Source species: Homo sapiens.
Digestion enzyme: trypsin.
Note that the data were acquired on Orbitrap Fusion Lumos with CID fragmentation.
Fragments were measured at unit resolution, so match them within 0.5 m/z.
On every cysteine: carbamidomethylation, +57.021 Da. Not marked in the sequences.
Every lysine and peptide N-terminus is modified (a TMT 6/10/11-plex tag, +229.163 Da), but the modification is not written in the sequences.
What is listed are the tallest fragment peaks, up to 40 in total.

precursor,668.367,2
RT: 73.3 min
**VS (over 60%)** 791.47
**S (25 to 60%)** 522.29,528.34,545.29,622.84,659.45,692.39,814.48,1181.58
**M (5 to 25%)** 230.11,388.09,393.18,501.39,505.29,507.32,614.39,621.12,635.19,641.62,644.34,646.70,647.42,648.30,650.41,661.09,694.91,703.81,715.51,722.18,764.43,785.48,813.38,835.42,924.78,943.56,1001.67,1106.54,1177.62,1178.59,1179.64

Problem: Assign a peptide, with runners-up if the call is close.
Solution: YEVAVPLCR
Confidence in the match: high
Lower-ranked matches: nothing close

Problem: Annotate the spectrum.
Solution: 791.47 b5 | 692.39 b4 | 814.48 y7 | 522.29 b2 | 545.29 y4 | 659.45 prec-H2O++ | 528.34 y4-NH3 | 943.56 y8 | 715.51 y6 | 1001.67 b7 | 644.34 y5 | 505.29 b2-NH3 | 393.18 b1

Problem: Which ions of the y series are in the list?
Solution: y4, y5, y6, y7 and y8.

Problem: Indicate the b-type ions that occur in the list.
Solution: b1, b2, b4, b5 and b7.

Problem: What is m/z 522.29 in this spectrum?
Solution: The peak at m/z 522.29 is assigned to b2, which represents the first 2 residues (YE), charge 1+.